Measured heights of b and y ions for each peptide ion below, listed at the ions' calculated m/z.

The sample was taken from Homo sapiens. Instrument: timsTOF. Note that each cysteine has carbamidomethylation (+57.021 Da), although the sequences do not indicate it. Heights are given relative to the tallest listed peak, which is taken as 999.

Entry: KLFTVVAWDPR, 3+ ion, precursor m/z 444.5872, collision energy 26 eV
272.172 (864) (y2),
387.199 (926) (y3),
389.255 (791) (b3),
490.302 (822) (b4),
573.278 (291) (y4),
589.371 (999) (b5),
644.315 (801) (y5),
688.439 (843) (b6),
743.383 (677) (y6),
759.476 (364) (b7)

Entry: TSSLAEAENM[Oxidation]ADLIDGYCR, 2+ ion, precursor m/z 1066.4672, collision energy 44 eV
460.240 (575) (b5),
555.234 (450) (y4),
589.283 (274) (b6),
660.320 (999) (b7),
670.261 (561) (y5),
783.345 (751) (y6),
903.405 (261) (b9),
1082.494 (202) (y9),
1121.478 (600) (b11),
1229.529 (366) (y10),
1343.572 (183) (y11),
1349.589 (242) (b13),
1672.694 (392) (y14)

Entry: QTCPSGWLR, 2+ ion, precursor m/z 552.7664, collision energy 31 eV
230.114 (127) (b2),
288.203 (107) (y2),
390.144 (138) (b3),
474.282 (224) (y3),
531.304 (288) (y4),
618.336 (235) (y5),
715.389 (999) (y6),
875.419 (174) (y7),
930.414 (63) (b8),
976.467 (326) (y8)

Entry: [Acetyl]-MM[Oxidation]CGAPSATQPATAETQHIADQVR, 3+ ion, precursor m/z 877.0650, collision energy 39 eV
321.094 (342) (b2),
402.246 (228) (y3),
481.124 (158) (b3),
538.146 (508) (b4),
609.183 (573) (b5),
701.394 (280) (y6),
706.236 (196) (b6),
768.892 (654) (y14++),
832.921 (330) (y15++),
883.445 (199) (y16++),
918.964 (222) (y17++),
962.480 (263) (y18++),
966.512 (105) (y8),
1011.006 (999) (y19++),
1046.525 (181) (y20++),
1067.559 (175) (y9),
1075.035 (85) (y21++),
1093.411 (99) (b10),
1155.051 (149) (y22++),
1536.776 (187) (y14)

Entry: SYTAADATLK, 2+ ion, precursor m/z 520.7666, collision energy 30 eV
251.103 (354) (b2),
260.197 (208) (y2),
352.150 (326) (b3),
361.245 (142) (y3),
432.282 (538) (y4),
494.225 (160) (b5),
547.309 (215) (y5),
618.346 (749) (y6),
689.383 (728) (y7),
781.336 (298) (b8),
790.430 (999) (y8)

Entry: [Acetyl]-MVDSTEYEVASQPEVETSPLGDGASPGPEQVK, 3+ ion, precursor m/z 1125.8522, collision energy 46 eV
374.240 (265) (y3),
388.154 (485) (b3),
475.186 (319) (b4),
503.282 (377) (y4),
576.233 (435) (b5),
600.335 (340) (y5),
657.357 (182) (y6),
676.346 (999) (y14++),
705.276 (315) (b6),
754.409 (526) (y7),
770.386 (444) (y16++),
841.441 (257) (y8),
868.339 (265) (b7),
912.479 (216) (y9),
969.500 (278) (y10),
997.382 (547) (b8),
997.489 (257) (y20++),
1061.519 (303) (y21++),
1084.527 (149) (y11),
1096.450 (199) (b9),
1105.035 (406) (y22++),
1140.553 (294) (y23++),
1141.548 (365) (y12),
1167.487 (174) (b10),
1190.087 (278) (y24++),
1254.519 (328) (b11),
1336.140 (207) (y26++),
1351.685 (211) (y14),
1382.578 (270) (b12),
1438.717 (199) (y15)